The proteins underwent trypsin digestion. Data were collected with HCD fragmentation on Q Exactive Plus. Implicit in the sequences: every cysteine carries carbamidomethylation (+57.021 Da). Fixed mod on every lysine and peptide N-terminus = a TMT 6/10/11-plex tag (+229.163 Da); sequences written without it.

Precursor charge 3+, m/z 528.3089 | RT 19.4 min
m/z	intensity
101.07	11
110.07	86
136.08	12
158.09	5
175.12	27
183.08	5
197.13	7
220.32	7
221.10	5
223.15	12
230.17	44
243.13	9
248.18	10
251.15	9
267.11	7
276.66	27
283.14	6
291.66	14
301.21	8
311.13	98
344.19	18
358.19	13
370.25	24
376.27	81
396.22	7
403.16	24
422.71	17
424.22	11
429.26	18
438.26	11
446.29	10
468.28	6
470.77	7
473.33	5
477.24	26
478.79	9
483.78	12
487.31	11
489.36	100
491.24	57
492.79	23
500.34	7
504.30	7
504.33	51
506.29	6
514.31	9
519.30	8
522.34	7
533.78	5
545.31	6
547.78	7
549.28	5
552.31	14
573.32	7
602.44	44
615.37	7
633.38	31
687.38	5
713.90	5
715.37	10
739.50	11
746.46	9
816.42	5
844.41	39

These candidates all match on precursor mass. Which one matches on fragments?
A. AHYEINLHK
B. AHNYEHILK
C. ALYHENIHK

B; AHNYEHILK. Totals of matched b and y ions: 4 for A, 15 for B and 2 for C.

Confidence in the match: 99%
Fragment annotation: y2 (489.36) | imm(H) (110.07) | y1 (376.27) | b6++ (491.24) | whole tag (230.17) | y3 (602.44) | b5 (844.41) | b3++ (276.66) | y4++ (370.25) | b5++ (422.71) | b3 (552.31) | b4++ (358.19) | int(HI-CO) (223.15) | imm(Y) (136.08) | y4 (739.50) | b2 (438.26) | b4 (715.37) | int(HI) (251.15) | b1 (301.21) | b7++ (547.78) | int(EH) (267.11) | a4 (687.38) | a5 (816.42)